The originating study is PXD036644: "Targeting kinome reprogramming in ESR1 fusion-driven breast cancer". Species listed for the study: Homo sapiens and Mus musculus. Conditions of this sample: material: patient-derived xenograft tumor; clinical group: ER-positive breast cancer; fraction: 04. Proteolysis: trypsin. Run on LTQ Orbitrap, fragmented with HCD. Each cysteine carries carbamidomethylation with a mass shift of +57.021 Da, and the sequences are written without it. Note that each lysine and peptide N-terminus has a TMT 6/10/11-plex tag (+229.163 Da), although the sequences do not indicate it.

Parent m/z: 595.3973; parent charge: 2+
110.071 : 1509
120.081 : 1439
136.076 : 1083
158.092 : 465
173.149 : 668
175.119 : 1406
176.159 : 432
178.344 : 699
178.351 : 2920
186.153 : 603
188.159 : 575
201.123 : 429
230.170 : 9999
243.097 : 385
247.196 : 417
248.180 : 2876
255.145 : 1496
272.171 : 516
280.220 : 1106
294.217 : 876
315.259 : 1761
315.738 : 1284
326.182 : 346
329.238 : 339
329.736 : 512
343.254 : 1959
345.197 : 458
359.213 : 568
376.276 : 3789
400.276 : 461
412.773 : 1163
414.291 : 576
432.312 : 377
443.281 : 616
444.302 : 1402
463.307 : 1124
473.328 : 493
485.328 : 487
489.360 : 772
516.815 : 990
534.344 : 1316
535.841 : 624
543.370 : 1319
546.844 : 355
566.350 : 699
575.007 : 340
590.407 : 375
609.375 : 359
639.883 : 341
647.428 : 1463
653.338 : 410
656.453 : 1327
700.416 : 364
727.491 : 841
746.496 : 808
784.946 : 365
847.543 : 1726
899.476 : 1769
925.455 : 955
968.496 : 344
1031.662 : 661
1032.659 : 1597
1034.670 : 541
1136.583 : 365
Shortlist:
1. ITVLASK, 0.98
Mods: only the fixed ones
Monoisotopic mass: 1188.7848 Da
Error: -4.0 ppm
Source protein: Protein PTHB1 (BBS9, Q3SYG4)
Organism: Homo sapiens
Order not shown by the fragments: none
Peak labels:
110.071 : 1509 unknown
120.081 : 1439 unknown
136.076 : 1083 unknown
158.092 : 465 unknown
173.149 : 668 unknown
175.119 : 1406 unknown
176.159 : 432 unknown
178.344 : 699 unknown
178.351 : 2920 unknown
186.153 : 603 unknown
188.159 : 575 unknown
201.123 : 429 unknown
230.170 : 9999 cleaved tag
243.097 : 385 unknown
247.196 : 417 unknown
248.180 : 2876 unknown
255.145 : 1496 unknown
272.171 : 516 unknown
280.220 : 1106 unknown
294.217 : 876 unknown
315.259 : 1761 a_1
315.738 : 1284 unknown
326.182 : 346 unknown
329.238 : 339 unknown
329.736 : 512 unknown
343.254 : 1959 b_1
345.197 : 458 unknown
359.213 : 568 unknown
376.276 : 3789 y_1
400.276 : 461 unknown
412.773 : 1163 unknown
414.291 : 576 unknown
432.312 : 377 unknown
443.281 : 616 unknown
444.302 : 1402 b_2
463.307 : 1124 y_2
473.328 : 493 unknown
485.328 : 487 unknown
489.360 : 772 unknown
516.815 : 990 unknown
534.344 : 1316 y_3
535.841 : 624 unknown
543.370 : 1319 b_3
546.844 : 355 unknown
566.350 : 699 unknown
575.007 : 340 unknown
590.407 : 375 unknown
609.375 : 359 unknown
639.883 : 341 unknown
647.428 : 1463 y_4
653.338 : 410 unknown
656.453 : 1327 b_4
700.416 : 364 unknown
727.491 : 841 b_5
746.496 : 808 y_5
784.946 : 365 unknown
847.543 : 1726 y_6
899.476 : 1769 unknown
925.455 : 955 unknown
968.496 : 344 unknown
1031.662 : 661 unknown
1032.659 : 1597 unknown
1034.670 : 541 unknown
1136.583 : 365 unknown